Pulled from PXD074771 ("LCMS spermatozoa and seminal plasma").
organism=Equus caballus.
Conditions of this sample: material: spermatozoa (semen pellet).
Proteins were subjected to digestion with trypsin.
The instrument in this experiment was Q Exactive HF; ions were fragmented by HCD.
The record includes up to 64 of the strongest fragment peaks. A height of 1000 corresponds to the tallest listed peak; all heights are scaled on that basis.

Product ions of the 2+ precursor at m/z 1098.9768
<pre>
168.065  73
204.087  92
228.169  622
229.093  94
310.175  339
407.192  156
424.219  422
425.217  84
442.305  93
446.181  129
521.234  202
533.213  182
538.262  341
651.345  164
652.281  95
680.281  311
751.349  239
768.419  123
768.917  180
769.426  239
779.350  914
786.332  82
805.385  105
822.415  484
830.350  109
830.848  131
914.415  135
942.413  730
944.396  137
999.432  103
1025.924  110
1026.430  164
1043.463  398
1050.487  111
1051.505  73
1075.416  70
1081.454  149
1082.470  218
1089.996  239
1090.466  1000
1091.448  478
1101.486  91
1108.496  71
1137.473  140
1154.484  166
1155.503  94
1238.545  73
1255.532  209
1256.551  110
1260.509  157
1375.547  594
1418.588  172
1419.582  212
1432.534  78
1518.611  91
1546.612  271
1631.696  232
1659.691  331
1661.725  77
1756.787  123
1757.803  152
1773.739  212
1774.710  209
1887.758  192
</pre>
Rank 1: RC(cam)ESFVYTGC(cam)DGNLNNYK
Reliability: 0.99
PTMs: carbamidomethylation on C2 and carbamidomethylation on C10 | Elemental formula: C92H137N27O32S2 | Calculated mass: 2195.9364 Da | Explained intensity: 70% | Organism: Equus caballus | Residues whose order the peaks leave open: R1-E3, G9-C10, G12-N13
Identified fragments:
229.093 int NN
310.175 y2+
407.192 y3-NH3+
424.219 y3+
446.181 b3+
521.234 y4-NH3+
533.213 b4+
538.262 y4+
651.345 y5+
680.281 b5+
779.350 b6+
805.385 y7-NH3+
822.415 y7+
830.350 b14++
830.848 b14++ isotope
914.415 a7+
942.413 b7+
944.396 b16++
1025.924 b17++
1026.430 b8-NH3+
1043.463 b8+
1082.470 b9-H2O+
1090.466 precursor-NH3++
1137.473 y10-NH3+
1154.484 y10+
1255.532 y11+
1260.509 b10+
1375.547 b11+
1418.588 y12+
1419.582 y12+ isotope
1518.611 a13+
1546.612 b13+
1631.696 a14+
1659.691 b14+
1773.739 b15+
1887.758 b16+